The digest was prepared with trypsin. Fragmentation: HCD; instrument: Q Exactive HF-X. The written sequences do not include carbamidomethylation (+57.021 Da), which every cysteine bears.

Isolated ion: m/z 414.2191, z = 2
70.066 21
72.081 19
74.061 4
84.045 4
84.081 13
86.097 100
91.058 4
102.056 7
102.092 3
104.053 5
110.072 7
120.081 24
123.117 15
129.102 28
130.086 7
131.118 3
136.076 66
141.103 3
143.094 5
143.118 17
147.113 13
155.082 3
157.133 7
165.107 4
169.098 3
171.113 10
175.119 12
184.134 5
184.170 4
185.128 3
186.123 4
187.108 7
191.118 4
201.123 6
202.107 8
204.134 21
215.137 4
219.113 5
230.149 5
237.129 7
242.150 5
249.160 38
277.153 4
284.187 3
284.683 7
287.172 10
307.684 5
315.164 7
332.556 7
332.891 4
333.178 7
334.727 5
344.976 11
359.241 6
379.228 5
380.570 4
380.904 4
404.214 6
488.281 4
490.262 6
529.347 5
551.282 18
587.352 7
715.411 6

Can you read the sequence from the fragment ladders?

The precursor at m/z 414.2191 with charge 2+ has a neutral mass of 826.424 Da.

With water plus a proton (19.018) as the starting point, the y ladder from the C-terminus reads:
y1 147.113: +128.095 = K
y2 204.134: +57.021 = G
y3 333.178: +129.044 = E
y4 404.214: +71.036 = A
y5 551.282: +147.068 = F
Final y -> MH+: 276.15 = maybe L/I + Y; order not shown

What the steps support is [276.15]FAEGK; they leave the rest open.

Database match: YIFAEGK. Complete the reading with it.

276.15 = YI (calculated 276.147)
Peptide mass: 826.423 Da (calculated).

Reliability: 0.99
Identified fragments:
imm(E-H2O)	84.05
imm(K-NH3)	84.08
imm(L/I)	86.10
imm(E)	102.06
imm(F)	120.08
y1-H2O+	129.10
y1-NH3+	130.09
imm(Y)	136.08
y1+	147.11
y2-H2O+	186.12
y2-NH3+	187.11
FA-CO internal	191.12
y2+	204.13
FA internal	219.11
a2+	249.16
b2+	277.15
y3-H2O+	315.16
y3+	333.18
y4+	404.21
y5+	551.28